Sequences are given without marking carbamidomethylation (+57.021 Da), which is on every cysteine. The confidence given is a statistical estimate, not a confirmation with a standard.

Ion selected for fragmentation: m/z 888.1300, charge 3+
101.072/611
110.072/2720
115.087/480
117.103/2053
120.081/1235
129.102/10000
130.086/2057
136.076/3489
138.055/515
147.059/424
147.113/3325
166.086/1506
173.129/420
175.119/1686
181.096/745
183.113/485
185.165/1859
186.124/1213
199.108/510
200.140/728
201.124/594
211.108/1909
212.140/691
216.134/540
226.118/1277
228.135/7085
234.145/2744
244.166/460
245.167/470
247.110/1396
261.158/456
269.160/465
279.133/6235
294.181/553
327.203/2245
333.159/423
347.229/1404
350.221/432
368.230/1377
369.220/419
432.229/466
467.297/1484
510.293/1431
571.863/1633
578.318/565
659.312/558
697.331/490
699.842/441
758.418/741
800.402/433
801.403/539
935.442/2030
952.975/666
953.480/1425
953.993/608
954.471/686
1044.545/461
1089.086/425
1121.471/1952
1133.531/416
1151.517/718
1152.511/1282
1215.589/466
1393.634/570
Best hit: VQVM(ox)GKVPTISINKTDGCHAYLSK (prob. 90%)
Modifications: oxidation on M4
Precursor mass error: +2.4 ppm
Protein match: Adenylyl cyclase-associated protein 1 (CAP1, Q01518)
Position in protein: 399-422
Neutral mass: 2661.368 Da
Identified fragments: [(129.10, "y1-18"), (228.14, "b2"), (136.08, "Imm-Y"), (147.11, "y1"), (234.15, "y2"), (110.07, "Imm-H"), (327.20, "b3"), (130.09, "y1-17"), (935.44, "y8"), (211.11, "b2-17"), (510.29, "y4"), (953.48, "y17(2+) isotope"), (347.23, "y3"), (758.42, "b7"), (200.14, "a2"), (1151.52, "y10"), (952.98, "y17(2+)"), (101.07, "Imm-Q"), (216.13, "y2-18"), (697.33, "y12(2+)"), (432.23, "VM(ox)GK internal"), (333.16, "M(ox)GK internal")]

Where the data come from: Species sampled: Homo sapiens. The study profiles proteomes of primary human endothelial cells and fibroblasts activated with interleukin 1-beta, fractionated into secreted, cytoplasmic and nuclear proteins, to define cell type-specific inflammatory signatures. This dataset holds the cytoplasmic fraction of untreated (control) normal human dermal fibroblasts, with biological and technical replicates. The sample: material: primary fibroblasts; treatment: untreated control; extract: cytoplasmic fraction; method: LC-MS/MS data-dependent, Q Exactive, label-free. The peptides come from proteins digested with trypsin. Note that fragmentation was by HCD.